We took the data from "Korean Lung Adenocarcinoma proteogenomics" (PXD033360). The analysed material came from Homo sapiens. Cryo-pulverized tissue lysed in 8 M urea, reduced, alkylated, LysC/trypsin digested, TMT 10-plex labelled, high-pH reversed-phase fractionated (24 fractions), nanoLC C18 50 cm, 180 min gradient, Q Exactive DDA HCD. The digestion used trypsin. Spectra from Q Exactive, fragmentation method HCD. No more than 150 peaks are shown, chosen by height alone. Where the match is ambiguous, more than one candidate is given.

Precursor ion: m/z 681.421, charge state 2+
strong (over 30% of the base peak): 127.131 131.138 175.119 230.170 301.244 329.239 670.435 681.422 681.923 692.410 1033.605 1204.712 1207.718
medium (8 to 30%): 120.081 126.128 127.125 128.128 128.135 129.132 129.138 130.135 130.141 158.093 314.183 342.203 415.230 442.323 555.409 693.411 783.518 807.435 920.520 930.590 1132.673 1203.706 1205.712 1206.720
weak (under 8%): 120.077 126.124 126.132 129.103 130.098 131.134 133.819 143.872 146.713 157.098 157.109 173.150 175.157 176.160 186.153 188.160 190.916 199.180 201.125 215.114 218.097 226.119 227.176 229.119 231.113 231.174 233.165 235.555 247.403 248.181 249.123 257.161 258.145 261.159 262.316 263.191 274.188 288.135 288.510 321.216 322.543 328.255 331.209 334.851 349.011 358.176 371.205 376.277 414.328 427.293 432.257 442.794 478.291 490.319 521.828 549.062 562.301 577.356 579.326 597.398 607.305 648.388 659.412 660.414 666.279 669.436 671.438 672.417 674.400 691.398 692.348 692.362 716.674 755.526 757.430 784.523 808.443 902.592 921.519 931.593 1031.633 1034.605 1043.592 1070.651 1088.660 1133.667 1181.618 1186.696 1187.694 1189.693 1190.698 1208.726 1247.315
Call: (+229.16)-VLLDIFTGVR, firm
Mods: a TMT 6/10/11-plex tag on the N-terminus
Chemical formula: C61[13C]4H109N14[15N]O16
Monoisotopic mass: 1360.8281 Da
Organism: Homo sapiens
Measured neutral mass: 1360.827 Da
Interpreted peaks:
immonium F: 120.081
reporter: 126.124
reporter: 126.128
reporter: 126.132
reporter: 127.125
reporter: 127.131
reporter: 128.128
reporter: 128.135
internal GV-CO: 129.103
reporter: 129.132
reporter: 129.138
reporter: 130.135
reporter: 130.141
reporter: 131.134
reporter: 131.138
internal GV: 157.098
y1-H2O: 157.109
y1-NH3: 158.093
y1: 175.119
internal LL-CO: 199.180
internal LD-CO: 201.125
internal LL: 227.176
internal LD: 229.119
cleaved tag: 230.170
internal FT-H2O: 231.113
cleaved tag iso1: 231.174
internal IF-CO: 233.165
internal FT: 249.123
y2-NH3: 257.161
internal TGV: 258.145
internal IF: 261.159
y2: 274.188
a1: 301.244
y3-NH3: 314.183
b1: 329.239
y3: 331.209
internal LLD: 342.203
a2: 414.328
y4-NH3: 415.230
y4: 432.257
b2: 442.323
b3: 555.409
y5-NH3: 562.301
y5: 579.326
b4: 670.435
b4 iso1: 671.438
p-H2O++: 672.417
y6-H2O: 674.400
p++: 681.422
p++ iso1: 681.923
y6: 692.410
y6 iso1: 693.411
a5: 755.526
b5: 783.518
b5 iso1: 784.523
y7: 807.435
y7 iso1: 808.443
a6: 902.592
y8: 920.520
y8 iso1: 921.519
b6: 930.590
b6 iso1: 931.593
b7: 1031.633
y9: 1033.605
y9 iso1: 1034.605
b8-H2O: 1070.651
b8: 1088.660